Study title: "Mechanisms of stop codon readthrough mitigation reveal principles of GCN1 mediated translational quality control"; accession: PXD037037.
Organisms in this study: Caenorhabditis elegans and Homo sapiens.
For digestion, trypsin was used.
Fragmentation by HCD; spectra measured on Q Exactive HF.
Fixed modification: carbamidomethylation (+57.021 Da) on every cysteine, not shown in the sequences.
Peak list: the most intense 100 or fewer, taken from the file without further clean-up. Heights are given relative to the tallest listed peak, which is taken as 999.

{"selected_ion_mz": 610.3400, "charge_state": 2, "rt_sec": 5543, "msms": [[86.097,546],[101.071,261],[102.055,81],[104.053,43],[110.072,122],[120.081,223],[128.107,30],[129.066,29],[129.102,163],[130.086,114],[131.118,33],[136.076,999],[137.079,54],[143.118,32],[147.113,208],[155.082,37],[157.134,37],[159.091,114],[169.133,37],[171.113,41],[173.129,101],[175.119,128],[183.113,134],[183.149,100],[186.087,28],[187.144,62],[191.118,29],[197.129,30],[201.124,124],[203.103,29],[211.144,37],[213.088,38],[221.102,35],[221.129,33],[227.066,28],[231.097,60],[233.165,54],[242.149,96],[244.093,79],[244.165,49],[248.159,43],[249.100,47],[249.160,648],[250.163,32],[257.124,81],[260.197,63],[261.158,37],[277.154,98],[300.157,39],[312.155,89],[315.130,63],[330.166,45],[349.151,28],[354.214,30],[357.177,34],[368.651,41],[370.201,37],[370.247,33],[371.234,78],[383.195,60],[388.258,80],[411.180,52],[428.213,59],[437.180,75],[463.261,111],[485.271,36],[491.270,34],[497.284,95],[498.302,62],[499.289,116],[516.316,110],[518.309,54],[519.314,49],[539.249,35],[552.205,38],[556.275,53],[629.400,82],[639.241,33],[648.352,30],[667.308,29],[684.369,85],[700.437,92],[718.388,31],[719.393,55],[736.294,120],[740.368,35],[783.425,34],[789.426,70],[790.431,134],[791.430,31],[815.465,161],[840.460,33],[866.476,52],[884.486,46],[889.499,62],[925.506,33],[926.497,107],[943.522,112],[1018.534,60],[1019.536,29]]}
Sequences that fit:
#1 YLQN[Deamidated]AIQQLK 0.99
Molecular formula: C55H90N14O17; Cleavages seen: 8 of 9; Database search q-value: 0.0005; Taxon: Caenorhabditis elegans; Precursor neutral mass: 1218.665 Da; Residues whose order the peaks leave open: Y1-L2
Assignments:
| m/z | ion |
|---|---|
| 136.076 | immonium Y |
| 249.160 | a2 |
| 86.097 | immonium L/I |
| 101.071 | immonium Q |
| 147.113 | y1 |
| 129.102 | y1-H2O |
| 815.465 | y7 |
| 499.289 | y4-NH3 |
| 130.086 | y1-NH3 |
| 943.522 | y8 |
| 516.316 | y4 |
| 926.497 | y8-NH3 |
| 277.154 | b2 |
| 242.149 | internal-LQ |
| 700.437 | y6 |
| 629.400 | y5 |
| 257.124 | internal-QQ |
| 388.258 | y3 |
| 244.093 | internal-QN[Deamidated] |
| 371.234 | y3-NH3 |
| 260.197 | y2 |
| 315.130 | internal-QN[Deamidated]A |
| 498.302 | y4-H2O |
| 428.213 | internal-LQN[Deamidated]A |
| 137.079 | immonium Y M+1 |
| 300.157 | internal-N[Deamidated]AI |
| 357.177 | internal-LQN[Deamidated] |
| 370.247 | y3-H2O |
| 250.163 | a2 M+1 |